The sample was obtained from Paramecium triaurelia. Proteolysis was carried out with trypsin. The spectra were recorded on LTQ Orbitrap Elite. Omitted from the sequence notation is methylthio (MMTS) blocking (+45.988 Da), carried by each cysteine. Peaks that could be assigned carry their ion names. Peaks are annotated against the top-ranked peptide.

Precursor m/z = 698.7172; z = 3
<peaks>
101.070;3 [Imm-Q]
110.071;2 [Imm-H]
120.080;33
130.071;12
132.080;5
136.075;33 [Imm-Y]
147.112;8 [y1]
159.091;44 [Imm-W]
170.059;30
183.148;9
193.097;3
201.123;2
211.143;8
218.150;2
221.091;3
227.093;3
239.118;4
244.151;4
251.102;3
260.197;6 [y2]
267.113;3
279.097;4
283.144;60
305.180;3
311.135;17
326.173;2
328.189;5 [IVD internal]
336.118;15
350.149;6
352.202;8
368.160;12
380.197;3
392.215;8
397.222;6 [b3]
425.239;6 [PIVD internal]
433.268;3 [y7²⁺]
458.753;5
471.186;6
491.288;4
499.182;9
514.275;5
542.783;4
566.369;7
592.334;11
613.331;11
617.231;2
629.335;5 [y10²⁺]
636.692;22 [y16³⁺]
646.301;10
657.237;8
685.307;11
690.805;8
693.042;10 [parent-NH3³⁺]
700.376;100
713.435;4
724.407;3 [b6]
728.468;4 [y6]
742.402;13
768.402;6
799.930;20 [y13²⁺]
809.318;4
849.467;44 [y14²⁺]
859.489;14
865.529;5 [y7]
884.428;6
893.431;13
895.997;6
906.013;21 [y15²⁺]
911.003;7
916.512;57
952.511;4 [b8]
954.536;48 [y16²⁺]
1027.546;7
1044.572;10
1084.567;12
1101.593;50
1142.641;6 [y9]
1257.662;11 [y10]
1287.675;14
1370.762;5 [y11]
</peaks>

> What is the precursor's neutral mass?
2093.130 Da, obtained as 3 × (m/z − 1.00728).

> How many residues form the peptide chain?
It has 17 residues.

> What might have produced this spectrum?
WPIVDLLDYNHQINLLK
Estimated probability: 0.99
Other contenders: -